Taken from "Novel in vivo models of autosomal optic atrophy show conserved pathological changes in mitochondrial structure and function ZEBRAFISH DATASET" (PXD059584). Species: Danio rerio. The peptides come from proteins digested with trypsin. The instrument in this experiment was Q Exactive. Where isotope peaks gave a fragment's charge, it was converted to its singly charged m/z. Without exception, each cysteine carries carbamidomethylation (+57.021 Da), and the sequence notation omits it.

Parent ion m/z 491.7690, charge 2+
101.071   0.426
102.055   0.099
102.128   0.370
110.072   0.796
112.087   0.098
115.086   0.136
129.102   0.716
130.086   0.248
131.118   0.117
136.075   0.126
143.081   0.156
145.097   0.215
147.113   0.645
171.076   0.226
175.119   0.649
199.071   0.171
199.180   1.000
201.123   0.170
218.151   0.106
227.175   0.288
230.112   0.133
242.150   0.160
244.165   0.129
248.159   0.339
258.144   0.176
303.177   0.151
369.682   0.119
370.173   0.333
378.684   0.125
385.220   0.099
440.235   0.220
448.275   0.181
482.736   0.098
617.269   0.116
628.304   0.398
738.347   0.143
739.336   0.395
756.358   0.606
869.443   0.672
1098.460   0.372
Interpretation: ILQDQHTK [very high]
Chemical formula: C42H71N13O14; Calculated monoisotopic mass: 981.5243 Da; Intensity explained: 64%; Bonds covered: 6 of 7; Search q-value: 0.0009; Protein match: RuvB-like 1 (ruvbl1, Q8AWW7); Precursor neutral mass: 981.523 Da; Order not fixed by the main ion series: D4-Q5
Matched peaks: immonium Q 101.071 | immonium H 110.072 | y1-H2O 129.102 | y1-NH3 130.086 | y1 147.113 | a2 199.180 | b2 227.175 | int. LQ 242.150 | y2 248.159 | y6-H2O^2+ 369.682 | y6-NH3^2+ 370.173 | y6^2+ 378.684 | y3 385.220 | y5 628.304 | y6-H2O 738.347 | y6-NH3 739.336 | y6 756.358 | y7 869.443